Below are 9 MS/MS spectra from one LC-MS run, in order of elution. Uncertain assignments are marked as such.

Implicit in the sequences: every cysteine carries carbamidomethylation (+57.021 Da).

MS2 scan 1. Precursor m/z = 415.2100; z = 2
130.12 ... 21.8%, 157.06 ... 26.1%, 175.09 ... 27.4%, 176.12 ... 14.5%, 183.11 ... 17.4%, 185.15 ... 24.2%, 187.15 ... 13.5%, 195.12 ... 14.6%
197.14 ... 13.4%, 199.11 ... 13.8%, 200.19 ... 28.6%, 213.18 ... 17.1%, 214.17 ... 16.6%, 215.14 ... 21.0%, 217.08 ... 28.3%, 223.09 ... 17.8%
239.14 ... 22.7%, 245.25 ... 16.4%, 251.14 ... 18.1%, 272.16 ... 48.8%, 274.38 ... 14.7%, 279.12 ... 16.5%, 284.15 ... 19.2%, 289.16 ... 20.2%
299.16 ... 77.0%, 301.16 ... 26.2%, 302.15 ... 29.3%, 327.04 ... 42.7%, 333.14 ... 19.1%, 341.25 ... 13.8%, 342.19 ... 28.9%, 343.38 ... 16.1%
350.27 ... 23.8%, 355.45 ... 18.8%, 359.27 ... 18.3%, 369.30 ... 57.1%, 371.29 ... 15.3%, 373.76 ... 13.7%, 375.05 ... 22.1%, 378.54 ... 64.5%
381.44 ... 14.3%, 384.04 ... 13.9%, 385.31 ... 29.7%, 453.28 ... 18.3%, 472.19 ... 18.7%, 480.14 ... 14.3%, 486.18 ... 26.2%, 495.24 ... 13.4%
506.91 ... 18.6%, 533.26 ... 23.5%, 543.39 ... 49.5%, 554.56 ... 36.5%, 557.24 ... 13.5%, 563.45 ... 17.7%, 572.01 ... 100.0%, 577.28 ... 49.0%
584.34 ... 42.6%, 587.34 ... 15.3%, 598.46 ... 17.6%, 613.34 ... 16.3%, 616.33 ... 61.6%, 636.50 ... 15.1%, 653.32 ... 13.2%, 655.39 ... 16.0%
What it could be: no reliable match

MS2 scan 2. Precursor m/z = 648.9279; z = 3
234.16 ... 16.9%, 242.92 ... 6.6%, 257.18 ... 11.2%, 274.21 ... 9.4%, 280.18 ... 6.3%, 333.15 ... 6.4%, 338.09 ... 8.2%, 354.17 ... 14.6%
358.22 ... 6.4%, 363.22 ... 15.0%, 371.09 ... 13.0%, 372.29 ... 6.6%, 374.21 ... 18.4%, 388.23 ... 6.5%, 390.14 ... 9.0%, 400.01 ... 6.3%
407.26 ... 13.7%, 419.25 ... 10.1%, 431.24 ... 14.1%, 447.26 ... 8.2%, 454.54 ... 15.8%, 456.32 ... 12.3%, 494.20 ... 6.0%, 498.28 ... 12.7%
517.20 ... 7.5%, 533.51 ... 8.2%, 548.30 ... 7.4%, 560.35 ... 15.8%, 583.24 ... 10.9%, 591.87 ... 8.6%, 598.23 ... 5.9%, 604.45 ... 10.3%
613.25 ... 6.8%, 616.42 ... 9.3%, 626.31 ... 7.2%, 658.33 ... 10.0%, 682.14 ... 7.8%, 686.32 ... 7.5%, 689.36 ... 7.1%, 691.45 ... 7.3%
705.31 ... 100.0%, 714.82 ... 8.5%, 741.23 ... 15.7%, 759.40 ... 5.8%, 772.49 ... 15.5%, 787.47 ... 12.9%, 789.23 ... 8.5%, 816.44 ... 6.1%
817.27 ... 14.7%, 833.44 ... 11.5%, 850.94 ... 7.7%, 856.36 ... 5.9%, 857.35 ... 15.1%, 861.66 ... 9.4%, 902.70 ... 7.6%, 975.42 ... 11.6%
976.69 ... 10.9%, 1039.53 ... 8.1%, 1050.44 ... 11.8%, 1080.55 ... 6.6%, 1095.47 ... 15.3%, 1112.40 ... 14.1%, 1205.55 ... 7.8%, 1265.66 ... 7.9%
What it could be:
1. [+42.0106]-SDEDHDFSHQGGGDNASK - probable, 95%
PTMs: acetylation on the N-terminus | Formula: C77H109N25O35 | Precursor error: +5.2 ppm | Explained intensity: 34% | Bonds covered: 9 of 17 | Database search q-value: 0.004
Matched peaks: 234.16: y2; 371.09: b6++; 374.21: b3; 419.25: y4; 517.20: y5-NH3; 598.23: a5; 626.31: b5; 705.31: y8; 741.23: b6; 816.44: y9-NH3; 833.44: y9; 850.94: y16++; 856.36: b16++; 975.42: b8; 1112.40: b9

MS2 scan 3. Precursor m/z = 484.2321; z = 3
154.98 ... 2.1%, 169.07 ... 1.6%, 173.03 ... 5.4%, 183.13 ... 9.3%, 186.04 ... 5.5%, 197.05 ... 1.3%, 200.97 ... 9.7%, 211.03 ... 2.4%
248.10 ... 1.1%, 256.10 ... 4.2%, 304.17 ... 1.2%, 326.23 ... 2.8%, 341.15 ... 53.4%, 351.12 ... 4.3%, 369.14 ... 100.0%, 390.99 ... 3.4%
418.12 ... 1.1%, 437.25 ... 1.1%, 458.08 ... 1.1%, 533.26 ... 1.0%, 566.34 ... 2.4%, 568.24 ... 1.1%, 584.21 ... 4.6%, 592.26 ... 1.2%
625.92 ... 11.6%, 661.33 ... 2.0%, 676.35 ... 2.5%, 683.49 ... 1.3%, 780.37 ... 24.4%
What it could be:
1. AEDGRPCVTFNGK - uncertain, 55%
Matched peaks: 173.03: a2; 183.13: b2-H2O; 186.04: y2-H2O; 200.97: b2; 566.34: y5; 625.92: y11++

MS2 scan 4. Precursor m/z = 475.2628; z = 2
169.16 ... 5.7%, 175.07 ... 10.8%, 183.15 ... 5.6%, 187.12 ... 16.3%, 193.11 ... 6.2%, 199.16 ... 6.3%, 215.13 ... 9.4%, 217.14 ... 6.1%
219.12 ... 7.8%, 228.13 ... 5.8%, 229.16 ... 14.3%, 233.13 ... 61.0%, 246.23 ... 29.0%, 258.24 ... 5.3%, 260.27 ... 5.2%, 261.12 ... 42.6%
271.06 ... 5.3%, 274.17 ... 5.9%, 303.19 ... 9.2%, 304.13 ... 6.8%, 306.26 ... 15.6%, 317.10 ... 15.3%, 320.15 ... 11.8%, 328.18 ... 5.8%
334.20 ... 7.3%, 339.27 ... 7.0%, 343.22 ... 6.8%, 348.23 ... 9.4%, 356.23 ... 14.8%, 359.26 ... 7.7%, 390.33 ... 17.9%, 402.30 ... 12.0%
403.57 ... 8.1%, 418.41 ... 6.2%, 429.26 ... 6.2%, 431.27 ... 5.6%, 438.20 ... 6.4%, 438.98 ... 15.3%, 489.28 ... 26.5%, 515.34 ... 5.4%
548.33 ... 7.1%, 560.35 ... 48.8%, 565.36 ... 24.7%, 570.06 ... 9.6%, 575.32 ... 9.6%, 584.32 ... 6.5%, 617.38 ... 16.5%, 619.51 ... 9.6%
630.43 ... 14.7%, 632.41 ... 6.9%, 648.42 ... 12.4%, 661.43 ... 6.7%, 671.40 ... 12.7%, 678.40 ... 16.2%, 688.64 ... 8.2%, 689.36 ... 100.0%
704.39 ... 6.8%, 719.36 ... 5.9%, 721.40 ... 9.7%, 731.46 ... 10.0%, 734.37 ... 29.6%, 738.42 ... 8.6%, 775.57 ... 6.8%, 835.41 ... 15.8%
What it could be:
1. LFEASVQR - secure, 99%
PTMs: none | Formula: C42H68N12O13 | Precursor error: +8.6 ppm | Explained intensity: 38% | Bonds covered: 6 of 7 | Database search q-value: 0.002
Matched peaks: 175.07: y1; 233.13: a2; 261.12: b2; 303.19: y2; 390.33: b3; 402.30: y3; 489.28: y4; 548.33: b5; 560.35: y5; 689.36: y6

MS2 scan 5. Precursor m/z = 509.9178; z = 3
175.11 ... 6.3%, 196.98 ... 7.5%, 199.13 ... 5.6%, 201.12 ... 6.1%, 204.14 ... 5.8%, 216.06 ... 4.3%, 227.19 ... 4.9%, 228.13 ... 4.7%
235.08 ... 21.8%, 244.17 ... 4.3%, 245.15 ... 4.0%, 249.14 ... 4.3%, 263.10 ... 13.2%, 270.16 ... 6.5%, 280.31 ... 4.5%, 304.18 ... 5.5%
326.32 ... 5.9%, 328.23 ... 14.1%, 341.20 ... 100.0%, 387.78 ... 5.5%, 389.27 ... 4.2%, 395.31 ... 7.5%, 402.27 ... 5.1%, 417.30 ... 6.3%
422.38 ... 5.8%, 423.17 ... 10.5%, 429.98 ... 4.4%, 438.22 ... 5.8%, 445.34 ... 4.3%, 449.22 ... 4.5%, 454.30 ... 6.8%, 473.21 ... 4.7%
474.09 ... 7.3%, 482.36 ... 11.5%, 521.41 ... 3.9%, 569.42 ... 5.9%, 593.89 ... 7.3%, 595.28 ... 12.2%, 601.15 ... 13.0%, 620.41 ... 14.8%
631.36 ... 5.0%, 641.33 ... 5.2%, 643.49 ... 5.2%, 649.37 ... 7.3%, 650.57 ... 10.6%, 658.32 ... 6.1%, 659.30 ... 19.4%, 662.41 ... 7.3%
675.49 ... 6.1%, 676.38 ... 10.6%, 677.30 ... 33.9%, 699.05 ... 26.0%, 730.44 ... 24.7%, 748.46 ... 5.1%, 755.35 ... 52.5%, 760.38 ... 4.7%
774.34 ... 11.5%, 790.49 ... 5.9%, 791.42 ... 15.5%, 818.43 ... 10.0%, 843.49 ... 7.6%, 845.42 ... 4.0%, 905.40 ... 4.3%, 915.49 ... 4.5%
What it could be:
1. MPVGEEHQMSAALK - probable, 90%
PTMs: none | Formula: C64H106N18O21S2 | Precursor error: +6.2 ppm | Explained intensity: 18% | Bonds covered: 6 of 13 | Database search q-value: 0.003
Matched peaks: 201.12: a2; 328.23: b3; 402.27: y4; 601.15: y11++; 620.41: y6; 650.57: y12++; 699.05: y13++; 730.44: y7-H2O; 748.46: y7

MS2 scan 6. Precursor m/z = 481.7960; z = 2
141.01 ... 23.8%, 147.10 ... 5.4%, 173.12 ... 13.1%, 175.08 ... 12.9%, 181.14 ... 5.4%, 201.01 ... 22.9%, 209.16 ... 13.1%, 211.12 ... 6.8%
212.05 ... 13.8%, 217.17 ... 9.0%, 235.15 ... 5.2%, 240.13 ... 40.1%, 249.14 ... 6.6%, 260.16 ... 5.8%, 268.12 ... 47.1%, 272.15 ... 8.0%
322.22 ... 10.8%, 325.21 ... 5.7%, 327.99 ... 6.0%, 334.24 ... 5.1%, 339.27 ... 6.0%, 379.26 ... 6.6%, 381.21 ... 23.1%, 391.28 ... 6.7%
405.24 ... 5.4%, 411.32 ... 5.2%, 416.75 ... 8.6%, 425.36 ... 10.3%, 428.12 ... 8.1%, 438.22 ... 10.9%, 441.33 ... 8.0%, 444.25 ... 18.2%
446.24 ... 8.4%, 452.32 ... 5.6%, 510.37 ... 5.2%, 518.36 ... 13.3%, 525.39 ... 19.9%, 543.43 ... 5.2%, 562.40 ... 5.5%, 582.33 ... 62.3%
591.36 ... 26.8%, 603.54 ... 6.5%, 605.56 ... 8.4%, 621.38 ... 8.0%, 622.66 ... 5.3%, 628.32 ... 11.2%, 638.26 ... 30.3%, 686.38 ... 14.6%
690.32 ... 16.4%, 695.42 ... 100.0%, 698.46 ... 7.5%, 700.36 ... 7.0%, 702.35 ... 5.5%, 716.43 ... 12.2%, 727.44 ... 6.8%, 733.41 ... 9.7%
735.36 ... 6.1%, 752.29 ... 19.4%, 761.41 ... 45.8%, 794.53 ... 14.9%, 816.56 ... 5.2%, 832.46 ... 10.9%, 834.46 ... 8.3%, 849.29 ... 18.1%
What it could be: unknown

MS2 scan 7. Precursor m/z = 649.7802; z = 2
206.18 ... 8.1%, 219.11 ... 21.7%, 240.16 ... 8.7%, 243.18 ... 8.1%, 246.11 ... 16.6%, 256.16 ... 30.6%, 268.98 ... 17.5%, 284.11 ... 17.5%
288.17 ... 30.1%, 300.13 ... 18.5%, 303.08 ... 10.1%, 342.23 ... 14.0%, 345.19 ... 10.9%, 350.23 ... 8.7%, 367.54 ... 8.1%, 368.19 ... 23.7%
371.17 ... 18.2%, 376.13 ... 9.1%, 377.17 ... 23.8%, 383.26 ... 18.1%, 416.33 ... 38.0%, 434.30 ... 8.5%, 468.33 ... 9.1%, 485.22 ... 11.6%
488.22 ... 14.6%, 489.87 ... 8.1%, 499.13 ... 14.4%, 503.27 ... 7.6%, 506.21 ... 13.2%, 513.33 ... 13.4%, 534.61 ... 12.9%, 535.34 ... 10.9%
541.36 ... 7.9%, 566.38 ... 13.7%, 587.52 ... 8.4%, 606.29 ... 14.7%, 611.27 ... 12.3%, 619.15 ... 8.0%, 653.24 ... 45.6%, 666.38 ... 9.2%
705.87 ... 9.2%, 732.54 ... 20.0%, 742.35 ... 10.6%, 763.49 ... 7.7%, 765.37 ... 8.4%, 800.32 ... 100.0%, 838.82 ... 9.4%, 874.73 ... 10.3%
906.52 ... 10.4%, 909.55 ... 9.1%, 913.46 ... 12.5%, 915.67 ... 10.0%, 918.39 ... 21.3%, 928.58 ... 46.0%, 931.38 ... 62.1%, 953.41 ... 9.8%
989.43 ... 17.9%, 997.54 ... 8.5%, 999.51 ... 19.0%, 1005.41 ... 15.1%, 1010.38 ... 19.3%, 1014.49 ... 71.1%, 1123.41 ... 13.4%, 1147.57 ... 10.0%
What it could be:
1. TEHMFFESDR - secure, 98%
PTMs: none | Formula: C56H79N15O19S | Precursor error: +4.7 ppm | Explained intensity: 28% | Bonds covered: 5 of 9 | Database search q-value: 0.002
Matched peaks: 350.23: b3-H2O; 368.19: b3; 377.17: y3; 488.22: y4-H2O; 499.13: b4; 506.21: y4; 653.24: y5; 765.37: a6; 800.32: y6; 931.38: y7

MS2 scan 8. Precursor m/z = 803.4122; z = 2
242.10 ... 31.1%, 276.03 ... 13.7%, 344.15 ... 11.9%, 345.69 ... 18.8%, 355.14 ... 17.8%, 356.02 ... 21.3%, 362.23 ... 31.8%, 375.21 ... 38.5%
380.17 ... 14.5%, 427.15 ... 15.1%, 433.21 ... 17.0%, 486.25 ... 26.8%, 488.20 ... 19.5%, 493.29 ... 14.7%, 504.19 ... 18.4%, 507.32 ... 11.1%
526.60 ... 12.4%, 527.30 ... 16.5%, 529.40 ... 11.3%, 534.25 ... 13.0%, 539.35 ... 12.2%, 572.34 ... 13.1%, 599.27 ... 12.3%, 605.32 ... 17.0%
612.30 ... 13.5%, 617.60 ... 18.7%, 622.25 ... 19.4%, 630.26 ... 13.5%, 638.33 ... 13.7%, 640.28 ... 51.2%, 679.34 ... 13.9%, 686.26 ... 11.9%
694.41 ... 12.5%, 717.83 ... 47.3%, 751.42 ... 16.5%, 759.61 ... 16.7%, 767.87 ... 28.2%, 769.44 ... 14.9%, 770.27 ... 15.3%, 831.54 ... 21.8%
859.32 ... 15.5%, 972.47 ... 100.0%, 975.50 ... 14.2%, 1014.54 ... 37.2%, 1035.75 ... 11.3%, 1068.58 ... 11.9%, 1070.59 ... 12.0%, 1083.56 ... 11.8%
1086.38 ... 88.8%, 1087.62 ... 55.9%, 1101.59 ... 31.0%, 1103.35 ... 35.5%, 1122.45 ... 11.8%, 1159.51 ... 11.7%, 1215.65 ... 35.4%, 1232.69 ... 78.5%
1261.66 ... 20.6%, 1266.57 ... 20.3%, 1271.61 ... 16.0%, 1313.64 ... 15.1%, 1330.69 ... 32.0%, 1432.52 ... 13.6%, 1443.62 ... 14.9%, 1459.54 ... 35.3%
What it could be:
1. TASLFNGFQHQVEK - probable, 95%
PTMs: none | Formula: C72H108N20O22 | Precursor error: +9.4 ppm | Explained intensity: 37% | Bonds covered: 8 of 13 | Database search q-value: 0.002
Matched peaks: 242.10: b3-H2O; 276.03: y2; 355.14: b4-H2O; 375.21: y3; 486.25: y4-NH3; 622.25: y5-H2O; 640.28: y5; 717.83: y12++; 972.47: y8; 1086.38: y9; 1103.35: b10; 1313.64: b12-NH3; 1330.69: b12; 1459.54: b13

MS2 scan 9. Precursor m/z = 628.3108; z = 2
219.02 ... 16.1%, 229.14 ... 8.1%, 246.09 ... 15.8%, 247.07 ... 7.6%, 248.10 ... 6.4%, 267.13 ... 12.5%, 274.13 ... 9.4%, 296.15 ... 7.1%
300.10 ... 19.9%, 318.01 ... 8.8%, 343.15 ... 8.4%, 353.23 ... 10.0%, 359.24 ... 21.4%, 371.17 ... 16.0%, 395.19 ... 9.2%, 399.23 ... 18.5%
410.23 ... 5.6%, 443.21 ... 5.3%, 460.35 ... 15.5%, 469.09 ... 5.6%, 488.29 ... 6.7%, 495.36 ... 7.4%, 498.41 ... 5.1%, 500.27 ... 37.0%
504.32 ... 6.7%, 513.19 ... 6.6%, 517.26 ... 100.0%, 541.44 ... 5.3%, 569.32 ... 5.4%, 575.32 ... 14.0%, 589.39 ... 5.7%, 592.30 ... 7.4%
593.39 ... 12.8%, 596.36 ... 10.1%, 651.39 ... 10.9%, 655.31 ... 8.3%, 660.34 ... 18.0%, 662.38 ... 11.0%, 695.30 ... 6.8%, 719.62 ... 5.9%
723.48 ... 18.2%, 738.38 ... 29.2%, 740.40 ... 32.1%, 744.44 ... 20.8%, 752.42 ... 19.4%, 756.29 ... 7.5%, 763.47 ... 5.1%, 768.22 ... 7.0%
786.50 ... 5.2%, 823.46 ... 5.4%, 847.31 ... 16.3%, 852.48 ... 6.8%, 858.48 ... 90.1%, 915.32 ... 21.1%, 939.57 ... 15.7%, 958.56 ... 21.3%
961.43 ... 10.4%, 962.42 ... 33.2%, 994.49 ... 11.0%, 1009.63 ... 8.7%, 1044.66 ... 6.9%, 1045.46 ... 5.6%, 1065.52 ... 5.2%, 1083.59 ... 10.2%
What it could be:
1. MDASLYSDVVR - favoured, 70%
Matched peaks: 219.02: a2; 229.14: b2-H2O; 274.13: y2; 300.10: b3-H2O; 318.01: b3; 488.29: y4; 500.27: b5-H2O; 575.32: y5; 738.38: y6; 768.22: b7; 1009.63: y9

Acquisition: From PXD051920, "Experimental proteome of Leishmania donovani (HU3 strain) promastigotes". Organism of origin: Leishmania donovani. Proteins were digested with trypsin. Analysis was carried out on LTQ Orbitrap Velos. Fragment m/z values are accurate only to about 0.5.